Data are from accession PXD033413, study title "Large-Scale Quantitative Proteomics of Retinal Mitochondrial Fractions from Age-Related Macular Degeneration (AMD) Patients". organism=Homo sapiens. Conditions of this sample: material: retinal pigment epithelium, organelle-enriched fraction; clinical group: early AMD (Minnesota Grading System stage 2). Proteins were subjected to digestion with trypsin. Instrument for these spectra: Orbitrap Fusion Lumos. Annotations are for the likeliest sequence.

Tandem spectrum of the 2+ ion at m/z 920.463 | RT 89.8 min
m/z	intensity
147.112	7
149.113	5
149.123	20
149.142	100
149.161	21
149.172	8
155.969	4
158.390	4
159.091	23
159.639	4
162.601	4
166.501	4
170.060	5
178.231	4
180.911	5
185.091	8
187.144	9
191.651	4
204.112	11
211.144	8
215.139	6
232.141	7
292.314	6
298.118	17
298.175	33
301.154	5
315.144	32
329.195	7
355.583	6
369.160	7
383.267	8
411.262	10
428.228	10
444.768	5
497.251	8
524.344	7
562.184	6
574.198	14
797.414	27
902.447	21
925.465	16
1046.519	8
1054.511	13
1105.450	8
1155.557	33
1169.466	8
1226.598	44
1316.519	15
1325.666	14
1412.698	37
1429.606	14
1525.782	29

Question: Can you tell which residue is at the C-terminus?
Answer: R, that is, arginine.

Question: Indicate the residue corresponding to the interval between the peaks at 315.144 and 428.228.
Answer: Gap 113.084: leucine or isoleucine (L/I), residue mass 113.084.

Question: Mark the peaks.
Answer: {"y3": 329.195, "y7": 797.414, "y8": 925.465, "y9": 1054.511, "y10": 1155.557, "y11": 1226.598, "y12": 1325.666, "y13": 1412.698, "y14": 1525.782, "b2": 315.144, "b3": 428.228, "b2-NH3": 298.118, "b4-H2O": 497.251, "immonium W": 159.091}

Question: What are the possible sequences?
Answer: WQLSVATEQPELEGPR - confident, 99%

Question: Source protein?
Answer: Nucleolar RNA helicase 2 (DDX21, Q9NR30), residues 703 to 718.

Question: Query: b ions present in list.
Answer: b2 and b3.